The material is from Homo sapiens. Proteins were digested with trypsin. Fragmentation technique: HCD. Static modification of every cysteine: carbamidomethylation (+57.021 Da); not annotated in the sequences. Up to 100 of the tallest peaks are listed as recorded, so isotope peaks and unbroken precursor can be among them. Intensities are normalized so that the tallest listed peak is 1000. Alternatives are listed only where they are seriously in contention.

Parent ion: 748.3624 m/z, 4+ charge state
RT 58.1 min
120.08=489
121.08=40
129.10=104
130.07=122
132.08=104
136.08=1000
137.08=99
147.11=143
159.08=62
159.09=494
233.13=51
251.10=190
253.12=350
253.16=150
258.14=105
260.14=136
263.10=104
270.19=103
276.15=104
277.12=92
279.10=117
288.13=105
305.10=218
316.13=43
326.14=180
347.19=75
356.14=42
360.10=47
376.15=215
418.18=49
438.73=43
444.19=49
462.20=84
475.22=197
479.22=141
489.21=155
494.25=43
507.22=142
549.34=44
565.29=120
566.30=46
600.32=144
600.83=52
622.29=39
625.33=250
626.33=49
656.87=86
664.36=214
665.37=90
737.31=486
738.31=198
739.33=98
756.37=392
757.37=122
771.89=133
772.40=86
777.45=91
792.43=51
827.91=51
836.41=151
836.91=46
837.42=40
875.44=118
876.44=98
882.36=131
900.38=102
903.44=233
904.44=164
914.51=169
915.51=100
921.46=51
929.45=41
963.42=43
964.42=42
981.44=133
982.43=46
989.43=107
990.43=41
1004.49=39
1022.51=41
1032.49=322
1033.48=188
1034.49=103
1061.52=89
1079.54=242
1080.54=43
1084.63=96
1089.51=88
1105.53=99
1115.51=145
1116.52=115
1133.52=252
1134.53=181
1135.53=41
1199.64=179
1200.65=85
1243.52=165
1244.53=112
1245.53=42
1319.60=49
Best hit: LRPEEMFETWEDDLN(+0.98)GIHIVAFAEK [0.99]
Modified residues: deamidation on N15
Chemical formula: C135H200N32O43S
Bond coverage: 19 of 24
Protein: Calsequestrin-2 (CASQ2, O14958)
Protein positions: 252-276
Species: Homo sapiens
Neutral mass: 2989.420 Da
Peak assignments: imm(F) at 120.08, imm(F)+i at 121.08, y1-H2O at 129.10, y1 at 147.11, imm(W) at 159.09, b2-NH3 at 253.16, y2-H2O at 258.14, int(TW-CO) at 260.14, b2 at 270.19, y2 at 276.15, int(FE) at 277.12, int(TW) at 288.13, int(WE) at 316.13, y3 at 347.19, int(PEE) at 356.14, int(EDD) at 360.10, y4 at 494.25, y5 at 565.29, y5+i at 566.30, y11^2 at 600.32, y11^2+i at 600.83, b5 at 625.33, b5+i at 626.33, y12^2 at 656.87, y6 at 664.36, y6+i at 665.37, b6 at 756.37, b6+i at 757.37, y14^2 at 771.89, y14^2+i at 772.40, y7 at 777.45, y15-NH3^2 at 827.91, y15^2 at 836.41, y15^2+i at 836.91, y15^2+2i at 837.42, a7 at 875.44, a7+i at 876.44, b7 at 903.44, b7+i at 904.44, y8 at 914.51, y16^2 at 929.45, a8 at 1004.49, b8 at 1032.49, b8+i at 1033.48, b8+2i at 1034.49, y10 at 1084.63, a9 at 1105.53, b9-H2O at 1115.51, b9-H2O+i at 1116.52, b9 at 1133.52, b9+i at 1134.53, b9+2i at 1135.53, y11 at 1199.64, y11+i at 1200.65, b10 at 1319.60